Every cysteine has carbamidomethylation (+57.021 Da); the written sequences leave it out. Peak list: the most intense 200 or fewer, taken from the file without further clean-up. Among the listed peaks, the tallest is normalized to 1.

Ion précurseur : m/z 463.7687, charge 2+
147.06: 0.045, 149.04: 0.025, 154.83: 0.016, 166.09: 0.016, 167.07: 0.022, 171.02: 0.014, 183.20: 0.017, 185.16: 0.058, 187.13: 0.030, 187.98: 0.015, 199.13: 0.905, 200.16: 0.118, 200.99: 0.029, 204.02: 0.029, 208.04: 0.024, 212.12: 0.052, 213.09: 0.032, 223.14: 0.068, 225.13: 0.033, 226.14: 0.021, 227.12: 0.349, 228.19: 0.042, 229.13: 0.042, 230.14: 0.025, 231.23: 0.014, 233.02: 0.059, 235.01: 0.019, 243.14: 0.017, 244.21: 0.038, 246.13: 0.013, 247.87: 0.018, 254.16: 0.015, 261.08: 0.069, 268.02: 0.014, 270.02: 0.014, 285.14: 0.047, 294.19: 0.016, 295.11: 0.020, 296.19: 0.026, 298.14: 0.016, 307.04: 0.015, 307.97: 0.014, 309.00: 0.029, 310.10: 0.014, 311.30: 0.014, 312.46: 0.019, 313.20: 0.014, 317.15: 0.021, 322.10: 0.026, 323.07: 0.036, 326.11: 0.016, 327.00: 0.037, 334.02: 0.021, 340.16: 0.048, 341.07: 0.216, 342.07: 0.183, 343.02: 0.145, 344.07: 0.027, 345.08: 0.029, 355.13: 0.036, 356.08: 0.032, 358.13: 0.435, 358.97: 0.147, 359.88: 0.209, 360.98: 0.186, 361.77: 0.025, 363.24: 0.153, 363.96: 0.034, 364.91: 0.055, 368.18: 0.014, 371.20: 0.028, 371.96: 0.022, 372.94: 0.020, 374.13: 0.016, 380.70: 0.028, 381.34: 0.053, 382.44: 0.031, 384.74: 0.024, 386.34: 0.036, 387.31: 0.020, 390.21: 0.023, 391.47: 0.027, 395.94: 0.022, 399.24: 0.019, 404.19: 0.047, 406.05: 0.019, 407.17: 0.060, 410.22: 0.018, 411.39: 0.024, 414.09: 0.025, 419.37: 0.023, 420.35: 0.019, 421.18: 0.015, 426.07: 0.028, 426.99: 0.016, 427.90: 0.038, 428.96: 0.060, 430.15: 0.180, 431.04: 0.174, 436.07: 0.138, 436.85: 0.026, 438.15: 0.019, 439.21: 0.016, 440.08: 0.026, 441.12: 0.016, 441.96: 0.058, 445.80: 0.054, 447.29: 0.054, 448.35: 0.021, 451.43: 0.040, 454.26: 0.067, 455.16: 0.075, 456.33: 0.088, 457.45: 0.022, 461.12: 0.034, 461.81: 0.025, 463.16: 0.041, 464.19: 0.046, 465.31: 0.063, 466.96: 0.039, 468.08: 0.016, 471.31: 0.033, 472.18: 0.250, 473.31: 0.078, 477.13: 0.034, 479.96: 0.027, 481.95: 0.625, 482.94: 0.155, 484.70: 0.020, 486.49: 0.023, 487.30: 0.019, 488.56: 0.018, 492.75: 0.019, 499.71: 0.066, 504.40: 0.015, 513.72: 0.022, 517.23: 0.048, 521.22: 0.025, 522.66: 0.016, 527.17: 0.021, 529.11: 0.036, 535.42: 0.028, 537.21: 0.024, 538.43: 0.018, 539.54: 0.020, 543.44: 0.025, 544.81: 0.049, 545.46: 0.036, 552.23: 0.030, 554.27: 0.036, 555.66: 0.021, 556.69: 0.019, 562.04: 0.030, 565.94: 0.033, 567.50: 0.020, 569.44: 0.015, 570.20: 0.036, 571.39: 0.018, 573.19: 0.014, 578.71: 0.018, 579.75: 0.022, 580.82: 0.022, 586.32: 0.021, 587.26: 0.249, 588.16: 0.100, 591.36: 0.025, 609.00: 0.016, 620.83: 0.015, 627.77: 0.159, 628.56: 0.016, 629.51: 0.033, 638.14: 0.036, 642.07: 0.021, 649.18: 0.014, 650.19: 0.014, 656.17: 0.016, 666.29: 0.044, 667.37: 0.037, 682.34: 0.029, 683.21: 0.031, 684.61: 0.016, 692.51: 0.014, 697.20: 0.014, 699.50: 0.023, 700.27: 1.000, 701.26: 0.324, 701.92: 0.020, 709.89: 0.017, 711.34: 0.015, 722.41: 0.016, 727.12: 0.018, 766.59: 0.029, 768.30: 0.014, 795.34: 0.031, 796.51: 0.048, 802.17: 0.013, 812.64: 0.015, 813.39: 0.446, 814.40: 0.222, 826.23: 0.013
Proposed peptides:
* ILLDNPNK, 99%
Formula: C41H71N11O13; Calculated mass: 925.5233 Da; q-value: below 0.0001
Interpreted peaks: y1 147.06; a2 199.13; b2 227.12; y2 261.08; y3-17 341.07; y3 358.13; y3 13C 358.97; y4 472.18; y4 13C 473.31; b5-17 552.23; y5 587.26; y5 13C 588.16; b6 666.29; y6-18 682.34; y6 700.27; y6 13C 701.26; y7-18 795.34; y7 813.39; y7 13C 814.40

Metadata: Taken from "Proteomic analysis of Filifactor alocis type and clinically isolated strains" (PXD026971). Biological source: Filifactor alocis. The sample: material: cells; medium: fastidious anaerobe agar; time: 3 days; extract: tryptic digest (PreOmics iST). Proteolysis was carried out with trypsin. Instrument used: Orbitrap Fusion. Fragmentation used: HCD. Expect fragment mass errors of up to 0.5 m/z.